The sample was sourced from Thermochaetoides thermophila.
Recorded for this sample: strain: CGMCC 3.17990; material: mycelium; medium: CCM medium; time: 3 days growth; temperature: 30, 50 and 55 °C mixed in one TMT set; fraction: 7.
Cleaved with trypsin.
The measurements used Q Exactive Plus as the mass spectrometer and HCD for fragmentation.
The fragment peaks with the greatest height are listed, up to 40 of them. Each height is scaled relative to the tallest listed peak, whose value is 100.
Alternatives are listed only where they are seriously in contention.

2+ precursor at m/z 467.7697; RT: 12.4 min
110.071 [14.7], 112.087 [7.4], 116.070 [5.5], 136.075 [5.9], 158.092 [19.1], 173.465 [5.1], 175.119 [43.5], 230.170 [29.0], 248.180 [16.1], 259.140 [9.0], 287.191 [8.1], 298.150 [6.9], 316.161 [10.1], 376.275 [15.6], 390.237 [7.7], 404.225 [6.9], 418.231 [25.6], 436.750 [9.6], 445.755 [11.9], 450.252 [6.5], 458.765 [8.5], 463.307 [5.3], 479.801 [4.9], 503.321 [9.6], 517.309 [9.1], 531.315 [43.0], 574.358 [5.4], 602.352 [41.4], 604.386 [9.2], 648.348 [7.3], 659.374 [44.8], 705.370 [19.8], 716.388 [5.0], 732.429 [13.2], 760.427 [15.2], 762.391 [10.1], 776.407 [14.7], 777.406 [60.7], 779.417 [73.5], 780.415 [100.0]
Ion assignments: 175.119 [y1 +R] | 404.225 [y4 +AGT] | 517.309 [y5 +L] | 648.348 [y6 +M] | 287.191 [b1 +(+229.16)-G] | 418.231 [b2 +M] | 531.315 [b3 +L] | 602.352 [b4 +A] | 659.374 [b5 +G] | 760.427 [b6 +T] | 158.092 [y1-NH3] | 259.140 [y2-NH3] | 316.161 [y3-NH3] | 390.237 [a2] | 503.321 [a3] | 574.358 [a4] | 732.429 [a6] | 458.765 [p-H2O^2+] | 112.087 [imm. R-NH3] | 230.170 [cleaved tag]
Possible identities:
1) (+229.16)-GMLAGTR, 0.99
Modified residues: a TMT 6/10/11-plex tag on the N-terminus | Monoisotopic mass: 933.5269 Da | Explained intensity: 48% | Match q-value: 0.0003 | Protein's organism: Chaetomium thermophilum | Observed mass: 933.525 Da | Residues the ladder does not order: none